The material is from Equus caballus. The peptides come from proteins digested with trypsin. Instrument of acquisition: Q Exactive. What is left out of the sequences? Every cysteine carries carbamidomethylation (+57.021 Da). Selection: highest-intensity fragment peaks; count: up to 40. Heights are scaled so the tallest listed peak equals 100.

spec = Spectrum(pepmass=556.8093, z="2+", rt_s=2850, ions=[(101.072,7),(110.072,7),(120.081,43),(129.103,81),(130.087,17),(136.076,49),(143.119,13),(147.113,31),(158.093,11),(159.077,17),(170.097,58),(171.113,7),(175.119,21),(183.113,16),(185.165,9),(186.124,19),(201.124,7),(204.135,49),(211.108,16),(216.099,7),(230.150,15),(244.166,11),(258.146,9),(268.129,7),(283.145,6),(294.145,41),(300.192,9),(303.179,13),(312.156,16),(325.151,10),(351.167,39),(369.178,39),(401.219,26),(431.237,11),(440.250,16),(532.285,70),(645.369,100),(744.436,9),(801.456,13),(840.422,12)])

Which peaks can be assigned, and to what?
imm. Q 101.072
y1-NH3 158.093
int(TG) 159.077
y1 175.119
a2 183.113
int(VT) 201.124
b2 211.108
int(VTG) 258.146
b3-H2O 294.145
y3 303.179
b3 312.156
b4-H2O 351.167
b4 369.178
y4 431.237
y5 532.285
y6 645.369
y7 744.436
y8 801.456

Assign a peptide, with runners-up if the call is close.
[Gln->pyro-Glu]-QVTGVITQGAR
Confidence: firm, 99%

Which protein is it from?
Milk fat globule EGF and factor V/VIII domain containing (MFGE8, F7B0S3), residues 414 to 424; the same sequence is also encoded elsewhere (other genes: 1).

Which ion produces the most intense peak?
m/z 645.369 corresponds to y6, i.e. the last 6 residues (ITQGAR), charge 1+.